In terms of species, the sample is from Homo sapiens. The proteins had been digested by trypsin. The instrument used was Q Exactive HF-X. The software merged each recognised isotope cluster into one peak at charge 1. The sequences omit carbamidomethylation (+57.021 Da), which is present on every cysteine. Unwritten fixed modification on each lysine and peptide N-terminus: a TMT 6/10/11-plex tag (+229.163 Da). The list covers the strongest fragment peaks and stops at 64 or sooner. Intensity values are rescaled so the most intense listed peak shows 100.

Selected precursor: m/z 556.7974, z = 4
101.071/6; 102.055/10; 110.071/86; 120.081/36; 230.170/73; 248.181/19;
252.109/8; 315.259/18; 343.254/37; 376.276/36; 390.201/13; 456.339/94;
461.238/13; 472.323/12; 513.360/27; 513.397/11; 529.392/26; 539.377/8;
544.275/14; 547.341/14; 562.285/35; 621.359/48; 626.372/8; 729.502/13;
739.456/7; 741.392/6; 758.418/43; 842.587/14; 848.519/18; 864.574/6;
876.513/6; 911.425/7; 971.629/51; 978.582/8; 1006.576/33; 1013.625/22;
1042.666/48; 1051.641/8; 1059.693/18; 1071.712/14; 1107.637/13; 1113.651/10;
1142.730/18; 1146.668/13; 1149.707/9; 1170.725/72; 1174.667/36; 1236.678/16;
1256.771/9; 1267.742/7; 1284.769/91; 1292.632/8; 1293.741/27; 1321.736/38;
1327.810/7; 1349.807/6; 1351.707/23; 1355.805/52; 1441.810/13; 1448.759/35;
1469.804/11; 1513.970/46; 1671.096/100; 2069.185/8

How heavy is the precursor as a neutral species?
2223.160 Da, found by subtracting 1.00728 from the m/z and multiplying the difference by 4.

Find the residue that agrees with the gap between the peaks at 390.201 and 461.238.
Here the gap is 71.037, a match for alanine (A) with its residue mass of 71.037.

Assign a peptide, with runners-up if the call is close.
CATITPDEARVEEFK (99%)

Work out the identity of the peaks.
- y1+, 376.276
- y7+, 1107.637
- y8+, 1236.678
- y9+, 1351.707
- y10+, 1448.759
- b1+, 390.201
- b2+, 461.238
- b3+, 562.285
- b3-H2O+, 544.275
- imm(E), 102.055
- imm(F), 120.081
- whole tag, 230.170